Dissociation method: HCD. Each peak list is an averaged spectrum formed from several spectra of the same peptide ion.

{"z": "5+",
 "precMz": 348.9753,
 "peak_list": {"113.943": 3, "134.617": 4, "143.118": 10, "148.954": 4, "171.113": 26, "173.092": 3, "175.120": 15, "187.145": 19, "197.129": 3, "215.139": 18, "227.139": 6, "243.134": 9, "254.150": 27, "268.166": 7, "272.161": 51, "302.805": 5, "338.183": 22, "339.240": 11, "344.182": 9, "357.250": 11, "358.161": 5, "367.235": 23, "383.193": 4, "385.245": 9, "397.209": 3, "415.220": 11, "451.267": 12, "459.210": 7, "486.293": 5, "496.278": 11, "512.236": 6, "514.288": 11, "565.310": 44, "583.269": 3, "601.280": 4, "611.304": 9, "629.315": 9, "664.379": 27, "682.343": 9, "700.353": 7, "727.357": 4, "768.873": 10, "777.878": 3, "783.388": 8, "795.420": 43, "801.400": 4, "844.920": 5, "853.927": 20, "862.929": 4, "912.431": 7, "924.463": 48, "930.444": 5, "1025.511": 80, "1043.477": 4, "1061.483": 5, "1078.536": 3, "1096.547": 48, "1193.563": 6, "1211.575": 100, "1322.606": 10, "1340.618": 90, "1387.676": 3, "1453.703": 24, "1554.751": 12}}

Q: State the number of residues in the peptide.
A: 15 residues long.

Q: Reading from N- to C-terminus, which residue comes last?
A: Arginine (R).

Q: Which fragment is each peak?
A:
- 143.118: a2
- 171.113: b2
- 175.120: y1
- 254.150: b3-18
- 272.161: b3
- 338.183: y2
- 344.182: internal-TLE
- 357.250: a4
- 358.161: internal-LED
- 367.235: b4-18
- 385.245: b4
- 415.220: internal-ATLE
- 451.267: y3
- 459.210: internal-TLED
- 486.293: a5
- 496.278: b5-18
- 514.288: b5
- 565.310: y4
- 611.304: b6-18
- 629.315: b6
- 664.379: y5
- 682.343: b7-18
- 700.353: b7
- 783.388: b8-18
- 801.400: b8
- 912.431: b9-18
- 930.444: b9

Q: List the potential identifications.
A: VATLEDATEM(ox)VNLYR [99%]

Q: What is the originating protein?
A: 2-oxoglutarate dehydrogenase E1 component (sucA, P0AFG3), residues 496 to 510.

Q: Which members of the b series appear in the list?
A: b2, b3, b4, b5, b6, b7, b8 and b9.

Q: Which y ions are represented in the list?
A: y1, y2, y3, y4 and y5.